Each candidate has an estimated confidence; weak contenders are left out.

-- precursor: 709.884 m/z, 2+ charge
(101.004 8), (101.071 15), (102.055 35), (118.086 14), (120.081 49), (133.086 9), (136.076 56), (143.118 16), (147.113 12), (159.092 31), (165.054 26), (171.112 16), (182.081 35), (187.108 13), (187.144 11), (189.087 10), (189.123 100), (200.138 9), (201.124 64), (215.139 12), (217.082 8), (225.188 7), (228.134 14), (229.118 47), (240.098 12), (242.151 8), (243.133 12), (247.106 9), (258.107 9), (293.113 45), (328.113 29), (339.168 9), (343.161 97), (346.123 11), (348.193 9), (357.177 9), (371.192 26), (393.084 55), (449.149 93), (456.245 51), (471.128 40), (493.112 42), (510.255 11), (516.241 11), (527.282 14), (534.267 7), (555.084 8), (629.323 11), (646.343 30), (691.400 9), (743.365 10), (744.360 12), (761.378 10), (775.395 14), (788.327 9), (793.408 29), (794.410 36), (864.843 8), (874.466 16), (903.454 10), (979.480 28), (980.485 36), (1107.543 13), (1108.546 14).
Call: DINLASFIEQVAV - high
Elemental formula: C64H103N15O21
Matched intensity: 40%
Backbone bonds with an ion: 8 of 12
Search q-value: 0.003
Source protein: Pterin-4-alpha-carbinolamine dehydratase (PCBD1, P61457)
Position in protein: 89-101
Neutral mass: 1417.753 Da
Specificity: one end was not made by the enzyme
Order not shown by the fragments: D1-I2, S6-F7, E9-V11
Peak annotations:
(101.004 8) <none>, (101.071 15) <Q immonium>, (102.055 35) <E immonium>, (118.086 14) <y1>, (120.081 49) <F immonium>, (133.086 9) <none>, (136.076 56) <none>, (143.118 16) <none>, (147.113 12) <none>, (159.092 31) <none>, (165.054 26) <none>, (171.112 16) <y2-H2O>, (182.081 35) <none>, (187.108 13) <none>, (187.144 11) <none>, (189.087 10) <none>, (189.123 100) <y2>, (200.138 9) <none>, (201.124 64) <a2>, (215.139 12) <none>, (217.082 8) <none>, (225.188 7) <none>, (228.134 14) <none>, (229.118 47) <b2>, (240.098 12) <none>, (242.151 8) <none>, (243.133 12) <none>, (247.106 9) <none>, (258.107 9) <none>, (293.113 45) <none>, (328.113 29) <none>, (339.168 9) <int EQV-H2O>, (343.161 97) <b3>, (346.123 11) <none>, (348.193 9) <int SFI>, (357.177 9) <int EQV>, (371.192 26) <int IEQ>, (393.084 55) <none>, (449.149 93) <none>, (456.245 51) <b4>, (471.128 40) <none>, (493.112 42) <none>, (510.255 11) <b5-NH3>, (516.241 11) <none>, (527.282 14) <b5>, (534.267 7) <none>, (555.084 8) <none>, (629.323 11) <none>, (646.343 30) <none>, (691.400 9) <none>, (743.365 10) <b7-H2O>, (744.360 12) <b7-NH3>, (761.378 10) <b7>, (775.395 14) <none>, (788.327 9) <none>, (793.408 29) <none>, (794.410 36) <none>, (864.843 8) <none>, (874.466 16) <b8>, (903.454 10) <none>, (979.480 28) <none>, (980.485 36) <none>, (1107.543 13) <none>, (1108.546 14) <none>.

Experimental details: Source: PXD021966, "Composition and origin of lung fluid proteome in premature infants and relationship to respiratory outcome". This one is from Homo sapiens. Recorded for this sample: material: tracheal aspirate; clinical group: intubated premature infant with lung injury. The protease here was trypsin. Run on Q Exactive, fragmented with HCD.